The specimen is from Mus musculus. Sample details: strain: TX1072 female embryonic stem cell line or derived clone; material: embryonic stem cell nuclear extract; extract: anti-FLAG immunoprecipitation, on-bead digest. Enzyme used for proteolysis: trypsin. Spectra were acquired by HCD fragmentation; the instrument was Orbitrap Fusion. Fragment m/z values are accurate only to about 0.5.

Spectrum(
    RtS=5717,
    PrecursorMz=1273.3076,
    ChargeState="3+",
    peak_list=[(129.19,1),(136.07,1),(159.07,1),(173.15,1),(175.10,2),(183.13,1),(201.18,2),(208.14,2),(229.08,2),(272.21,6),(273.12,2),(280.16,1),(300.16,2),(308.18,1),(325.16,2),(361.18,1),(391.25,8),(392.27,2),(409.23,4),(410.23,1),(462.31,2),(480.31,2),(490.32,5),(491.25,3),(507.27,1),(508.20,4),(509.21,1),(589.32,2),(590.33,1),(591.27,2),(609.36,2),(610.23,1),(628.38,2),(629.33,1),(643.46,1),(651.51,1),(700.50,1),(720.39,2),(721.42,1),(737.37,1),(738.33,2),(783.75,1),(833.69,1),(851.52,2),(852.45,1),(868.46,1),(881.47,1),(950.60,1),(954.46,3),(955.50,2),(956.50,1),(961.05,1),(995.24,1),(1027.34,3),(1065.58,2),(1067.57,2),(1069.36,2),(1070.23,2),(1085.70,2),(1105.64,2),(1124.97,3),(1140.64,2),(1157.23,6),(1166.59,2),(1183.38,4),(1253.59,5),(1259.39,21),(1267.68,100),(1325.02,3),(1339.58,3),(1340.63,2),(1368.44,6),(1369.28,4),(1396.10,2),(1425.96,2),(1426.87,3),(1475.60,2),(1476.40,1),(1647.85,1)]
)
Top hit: QPVTVTELVDSGILRPSTVNELESGQ(deam)ISYDEVGER (likely, 80%) or QPVTVTELVDSGILRPSTVN(deam)ELESGQISYDEVGER (long shot, 5%)
The doubt is over which residue is modified.
Protein's organism: Mus musculus; Measured neutral mass: 3816.901 Da
Assignments, taking the likeliest candidate: 409.23 b4-NH3, 410.23 b4-NH3 M+1, 589.32 y5, 609.36 b6-NH3, 610.23 b6-NH3 M+1, 954.46 y8, 955.50 y8 M+1, 1065.58 b10-NH3, 1105.64 y20++, 1253.59 y11, 1267.68 p-H2O+++